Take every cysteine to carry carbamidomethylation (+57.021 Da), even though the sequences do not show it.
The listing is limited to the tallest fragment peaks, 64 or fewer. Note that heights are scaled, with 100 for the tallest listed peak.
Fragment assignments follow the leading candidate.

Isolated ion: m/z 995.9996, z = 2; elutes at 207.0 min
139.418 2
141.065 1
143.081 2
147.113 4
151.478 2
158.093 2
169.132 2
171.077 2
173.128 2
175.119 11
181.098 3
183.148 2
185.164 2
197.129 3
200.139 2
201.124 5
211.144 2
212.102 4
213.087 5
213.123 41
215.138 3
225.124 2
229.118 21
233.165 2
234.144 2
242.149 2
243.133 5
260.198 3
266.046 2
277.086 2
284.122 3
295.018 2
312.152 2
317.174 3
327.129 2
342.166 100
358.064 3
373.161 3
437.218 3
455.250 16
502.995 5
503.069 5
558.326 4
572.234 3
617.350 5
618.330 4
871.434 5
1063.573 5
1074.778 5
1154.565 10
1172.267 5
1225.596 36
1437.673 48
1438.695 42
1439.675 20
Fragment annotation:
342.166 → b3
1437.673 → y12
213.123 → b2
1225.596 → y10
229.118 → internal VE
455.250 → b4
175.119 → y1
1154.565 → y9
213.087 → internal PD
243.133 → internal EL
871.434 → y7
201.124 → internal IS
197.129 → internal VP
284.122 → internal PDA
215.138 → internal EL-CO
225.124 → internal EL-H2O
169.132 → internal VP-CO
173.128 → internal IS-CO
158.093 → y1-NH3
ID: [Acetyl]-AVELVPDAPWYFGEISR
Match confidence: 0.99
PTMs: acetylation on the N-terminus
Calculated monoisotopic mass: 1989.9836 Da
Share of listed intensity explained: 67%
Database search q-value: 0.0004
Protein match: Adapter molecule crk, putative (A0A3Q0KBD2)
Taxon: Schistosoma mansoni

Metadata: The sample comes from Schistosoma mansoni. Experimental condition: material: male posterior third (back end); time: adult, 45 days after mouse infection; sex: male. Proteins were subjected to digestion with trypsin.